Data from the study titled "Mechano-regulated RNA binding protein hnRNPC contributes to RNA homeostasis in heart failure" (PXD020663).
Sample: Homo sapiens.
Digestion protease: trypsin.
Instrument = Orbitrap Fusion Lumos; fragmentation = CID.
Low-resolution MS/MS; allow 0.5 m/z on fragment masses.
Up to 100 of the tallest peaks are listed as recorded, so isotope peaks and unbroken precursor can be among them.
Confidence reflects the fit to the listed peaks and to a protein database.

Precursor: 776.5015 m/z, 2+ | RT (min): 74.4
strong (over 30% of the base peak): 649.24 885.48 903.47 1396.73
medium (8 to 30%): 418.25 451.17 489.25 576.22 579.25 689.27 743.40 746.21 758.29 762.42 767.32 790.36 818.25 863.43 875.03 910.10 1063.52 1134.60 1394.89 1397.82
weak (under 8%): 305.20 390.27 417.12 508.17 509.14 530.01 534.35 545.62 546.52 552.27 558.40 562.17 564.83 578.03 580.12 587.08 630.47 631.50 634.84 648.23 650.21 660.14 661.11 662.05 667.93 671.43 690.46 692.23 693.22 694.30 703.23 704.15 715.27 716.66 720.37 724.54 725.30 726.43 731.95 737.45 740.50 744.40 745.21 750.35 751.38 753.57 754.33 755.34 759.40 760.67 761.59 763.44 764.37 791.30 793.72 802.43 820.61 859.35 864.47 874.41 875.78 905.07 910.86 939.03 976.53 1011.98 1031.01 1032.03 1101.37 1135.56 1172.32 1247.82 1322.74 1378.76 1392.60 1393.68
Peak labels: 390.27 a1; 418.25 b1; 451.17 y1; 489.25 b2; 552.27 y2; 576.22 b3; 649.24 y3; 650.21 y3 M+1; 689.27 b4; 690.46 b4 M+1; 762.42 y4; 763.44 y4 M+1; 767.32 parent-H2O++; 790.36 b5; 791.30 b5 M+1; 863.43 y5; 864.47 y5 M+1; 885.48 b6-H2O; 903.47 b6; 976.53 y6; 1063.52 y7; 1134.60 y8; 1135.56 y8 M+1
Candidates:
  [TMTpro]-LASLTLPTK[TMTpro] - confident, 99%
Cleavages seen: 8 of 8 | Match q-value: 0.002 | From protein: Leucine-rich repeat-containing protein 14B (LRRC14B, A6NHZ5) | Residues: 241-249